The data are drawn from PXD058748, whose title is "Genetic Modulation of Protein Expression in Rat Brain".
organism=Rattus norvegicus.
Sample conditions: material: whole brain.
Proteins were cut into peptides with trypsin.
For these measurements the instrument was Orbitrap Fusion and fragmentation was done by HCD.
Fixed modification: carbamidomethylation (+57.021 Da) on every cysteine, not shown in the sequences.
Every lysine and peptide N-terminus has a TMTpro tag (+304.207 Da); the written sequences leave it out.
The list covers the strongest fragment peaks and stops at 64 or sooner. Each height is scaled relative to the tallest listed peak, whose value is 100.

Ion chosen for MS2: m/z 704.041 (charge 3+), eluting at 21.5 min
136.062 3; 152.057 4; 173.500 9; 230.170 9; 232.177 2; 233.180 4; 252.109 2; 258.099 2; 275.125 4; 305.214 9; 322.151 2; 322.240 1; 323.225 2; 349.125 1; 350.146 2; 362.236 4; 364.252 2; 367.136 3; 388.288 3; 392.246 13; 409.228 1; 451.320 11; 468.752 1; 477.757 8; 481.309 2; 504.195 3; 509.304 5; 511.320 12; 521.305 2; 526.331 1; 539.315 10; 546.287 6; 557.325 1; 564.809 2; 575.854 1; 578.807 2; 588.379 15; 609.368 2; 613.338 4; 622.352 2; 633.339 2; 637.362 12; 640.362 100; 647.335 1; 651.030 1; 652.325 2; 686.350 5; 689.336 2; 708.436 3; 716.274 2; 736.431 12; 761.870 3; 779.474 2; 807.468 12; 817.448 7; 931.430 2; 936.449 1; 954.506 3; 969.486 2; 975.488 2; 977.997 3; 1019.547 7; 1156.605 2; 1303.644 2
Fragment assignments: 451.320 -> y1; 588.379 -> y2; 817.448 -> y4; 409.228 -> y4 2+; 954.506 -> y5; 477.757 -> y5 2+; 546.287 -> y6 2+; 1303.644 -> y8; 652.325 -> y8 2+; 362.236 -> b1; 509.304 -> b2; 637.362 -> b3; 736.431 -> b4; 807.468 -> b5; 1019.547 -> b7; 1156.605 -> b8; 578.807 -> b8 2+; 647.335 -> b9 2+; 761.870 -> b11 2+; 468.752 -> y5-H2O 2+; 481.309 -> a2; 609.368 -> a3; 708.436 -> a4; 779.474 -> a5; 350.146 -> PDH internal; 367.136 -> HND internal; 504.195 -> DHHN internal; 716.274 -> PDHHND internal; 305.214 -> intact tag
Match: GFQVAPDHHNDHK, 0.99
Molecular formula: C81[13C]14H142N24[15N]4O26; Monoisotopic mass: 2109.1001 Da; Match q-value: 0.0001; Protein match: Cytoplasmic aconitate hydratase (Aco1, Q63270); Location: 401-413; Taxon: Rattus norvegicus; Measured neutral mass: 2109.101 Da; Residues whose order the peaks leave open: P6-D7, N10-D11